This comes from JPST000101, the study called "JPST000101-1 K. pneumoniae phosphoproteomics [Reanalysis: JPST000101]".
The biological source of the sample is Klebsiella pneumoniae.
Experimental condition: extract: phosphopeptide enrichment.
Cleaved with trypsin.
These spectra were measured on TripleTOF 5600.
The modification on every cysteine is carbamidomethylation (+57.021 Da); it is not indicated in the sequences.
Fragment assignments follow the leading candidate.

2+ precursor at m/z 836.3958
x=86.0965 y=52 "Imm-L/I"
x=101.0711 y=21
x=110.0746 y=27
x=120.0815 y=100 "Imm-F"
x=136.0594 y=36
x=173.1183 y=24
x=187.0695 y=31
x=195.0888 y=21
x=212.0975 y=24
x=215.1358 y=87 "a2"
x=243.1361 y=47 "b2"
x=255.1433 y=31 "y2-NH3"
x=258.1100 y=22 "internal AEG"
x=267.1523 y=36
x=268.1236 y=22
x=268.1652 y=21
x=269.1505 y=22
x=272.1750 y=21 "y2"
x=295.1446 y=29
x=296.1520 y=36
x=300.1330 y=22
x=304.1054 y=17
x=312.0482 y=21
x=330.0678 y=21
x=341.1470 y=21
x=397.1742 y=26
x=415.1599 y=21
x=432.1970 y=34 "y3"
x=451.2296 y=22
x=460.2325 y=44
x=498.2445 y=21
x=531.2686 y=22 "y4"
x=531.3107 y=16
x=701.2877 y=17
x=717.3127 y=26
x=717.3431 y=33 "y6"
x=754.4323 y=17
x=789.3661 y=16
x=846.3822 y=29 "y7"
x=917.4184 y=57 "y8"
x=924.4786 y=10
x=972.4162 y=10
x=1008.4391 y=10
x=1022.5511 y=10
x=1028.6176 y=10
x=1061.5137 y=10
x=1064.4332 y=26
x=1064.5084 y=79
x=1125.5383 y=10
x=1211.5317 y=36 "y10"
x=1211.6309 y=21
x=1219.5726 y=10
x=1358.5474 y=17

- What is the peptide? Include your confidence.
  EIAFFFAEGEVCPR (0.99)